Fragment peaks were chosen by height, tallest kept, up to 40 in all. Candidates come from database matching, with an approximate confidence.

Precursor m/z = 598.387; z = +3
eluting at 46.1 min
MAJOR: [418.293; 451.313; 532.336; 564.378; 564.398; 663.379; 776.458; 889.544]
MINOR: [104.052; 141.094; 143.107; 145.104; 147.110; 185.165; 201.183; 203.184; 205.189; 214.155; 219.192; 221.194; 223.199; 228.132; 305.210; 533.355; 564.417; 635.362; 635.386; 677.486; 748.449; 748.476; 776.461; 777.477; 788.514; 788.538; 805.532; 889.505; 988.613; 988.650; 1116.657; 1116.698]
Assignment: [+304.2054]-LNMILVQILK[+304.2054]
Assignment confidence: high
Modifications: an iTRAQ 8-plex tag on the N-terminus and an iTRAQ 8-plex tag on K10
Elemental formula: C69[13C]14H149N19[15N]2O19S
Explained intensity: 64%
Bonds covered: 9 of 9
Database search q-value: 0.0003
Protein: Importin N-terminal domain-containing protein (XPO1, A0ABI7VS72)
Residues: 130-139
Observed mass: 1792.139 Da
Ion assignments:
ion	m/z
imm(M)	104.052
int. VQ	228.132
cleaved tag	305.210
b(1)	418.293
y(1)	451.313
b(2)	532.336
y(2)	564.398
a(3)	635.386
b(3)	663.379
y(3)	677.486
b(4)	776.461
y(4)-NH3	788.514
y(4)	805.532
b(5)	889.544
b(6)	988.613
b(7)	1116.657

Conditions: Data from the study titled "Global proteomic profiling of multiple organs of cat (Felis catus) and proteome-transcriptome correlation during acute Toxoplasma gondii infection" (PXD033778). Origin (species): Felis catus. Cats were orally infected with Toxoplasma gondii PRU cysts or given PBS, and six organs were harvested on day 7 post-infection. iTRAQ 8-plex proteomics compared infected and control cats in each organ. Experimental condition: time: 7 days post-infection. The proteins were cleaved with trypsin. Measurements were performed with TripleTOF 5600 as the instrument.